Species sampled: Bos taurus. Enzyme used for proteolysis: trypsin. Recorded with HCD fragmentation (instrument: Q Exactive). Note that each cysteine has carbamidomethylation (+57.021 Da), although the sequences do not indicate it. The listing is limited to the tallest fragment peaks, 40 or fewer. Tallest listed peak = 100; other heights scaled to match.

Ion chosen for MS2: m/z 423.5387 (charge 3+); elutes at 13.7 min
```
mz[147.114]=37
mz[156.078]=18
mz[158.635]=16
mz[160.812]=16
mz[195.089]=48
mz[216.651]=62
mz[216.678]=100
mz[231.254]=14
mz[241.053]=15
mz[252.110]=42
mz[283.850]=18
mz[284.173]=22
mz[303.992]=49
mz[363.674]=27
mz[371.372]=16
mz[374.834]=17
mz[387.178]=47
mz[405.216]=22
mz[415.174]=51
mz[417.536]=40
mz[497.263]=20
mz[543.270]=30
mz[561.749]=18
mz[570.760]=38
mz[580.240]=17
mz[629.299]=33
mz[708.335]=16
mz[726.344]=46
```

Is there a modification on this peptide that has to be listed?
None to report.

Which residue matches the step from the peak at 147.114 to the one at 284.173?
Measured gap 137.059 versus residue mass 137.059: a match to histidine (H).

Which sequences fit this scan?
HGGYKPTDEHK
Assignment confidence: very high

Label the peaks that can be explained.
y1 at 147.114 | y2 at 284.173 | y5 at 629.299 | y6 at 726.344 | y6++ at 363.674 | b2 at 195.089 | b3 at 252.110 | b4 at 415.174 | b5 at 543.270 | b10++ at 561.749 | y6-H2O at 708.335 | a4 at 387.178 | precursor-H2O+++ at 417.536 | internal-PTDEH at 580.240

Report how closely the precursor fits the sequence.
-0.2 ppm, based on a calculated m/z of 423.5388.